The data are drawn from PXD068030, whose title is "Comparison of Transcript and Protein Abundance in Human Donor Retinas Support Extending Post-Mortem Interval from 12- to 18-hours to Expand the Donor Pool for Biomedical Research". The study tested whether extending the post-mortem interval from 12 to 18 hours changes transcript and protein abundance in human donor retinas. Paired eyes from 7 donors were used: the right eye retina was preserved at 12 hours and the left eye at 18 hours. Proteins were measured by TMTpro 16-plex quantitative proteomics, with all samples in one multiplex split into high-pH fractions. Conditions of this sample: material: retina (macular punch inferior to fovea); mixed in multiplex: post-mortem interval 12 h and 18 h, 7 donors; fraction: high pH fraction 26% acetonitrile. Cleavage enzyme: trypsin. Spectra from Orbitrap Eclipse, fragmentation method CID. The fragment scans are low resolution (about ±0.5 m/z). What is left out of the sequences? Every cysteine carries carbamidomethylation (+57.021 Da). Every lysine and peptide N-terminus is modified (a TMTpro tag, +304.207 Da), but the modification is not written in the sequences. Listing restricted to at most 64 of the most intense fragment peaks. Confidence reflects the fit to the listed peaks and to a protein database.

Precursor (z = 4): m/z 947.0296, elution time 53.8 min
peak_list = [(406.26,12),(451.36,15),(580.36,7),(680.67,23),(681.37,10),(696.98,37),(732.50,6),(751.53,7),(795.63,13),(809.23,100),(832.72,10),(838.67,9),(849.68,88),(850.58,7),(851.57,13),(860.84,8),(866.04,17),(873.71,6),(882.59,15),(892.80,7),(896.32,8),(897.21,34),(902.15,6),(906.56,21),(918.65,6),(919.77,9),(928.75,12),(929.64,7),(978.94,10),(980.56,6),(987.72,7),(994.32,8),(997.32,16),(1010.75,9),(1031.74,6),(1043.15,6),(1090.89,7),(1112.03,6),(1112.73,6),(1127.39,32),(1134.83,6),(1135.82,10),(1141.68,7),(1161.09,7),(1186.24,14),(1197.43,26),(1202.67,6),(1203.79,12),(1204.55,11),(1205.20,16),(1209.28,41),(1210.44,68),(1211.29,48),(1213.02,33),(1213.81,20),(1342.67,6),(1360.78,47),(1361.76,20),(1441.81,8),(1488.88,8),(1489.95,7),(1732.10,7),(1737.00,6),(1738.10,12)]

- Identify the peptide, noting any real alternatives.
  TPGVGKEDAAEETVKPGPEEGTLEK
Match confidence: near certain, 99%
Alternative assignments: none in contention

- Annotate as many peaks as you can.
  b_1+ = 406.26, y_1+ = 451.36, y_2+ = 580.36, b_8++ = 696.98, b_9++ = 732.50, b_15+++ = 809.23, b_11++ = 832.72, y_5+ = 851.57, b_12++ = 897.21, b_20+++ = 978.94, y_6+ = 980.56, y_13++ or b_14++ = 997.32, b_22+++ = 1031.74, y_21+++ = 1043.15, y_24+++ = 1127.39, y_17++ = 1197.43, b_15++ = 1213.02, y_10-H2O+ = 1342.67, y_10+ = 1360.78, y_10+ isotope = 1361.76

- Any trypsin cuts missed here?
  The count is 1, after K6.

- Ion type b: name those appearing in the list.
  b1, b8, b9, b11, b12, b15, b20 and b22.

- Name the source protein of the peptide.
  Microtubule-associated protein 1A (MAP1A, P78559), residues 1036 to 1060.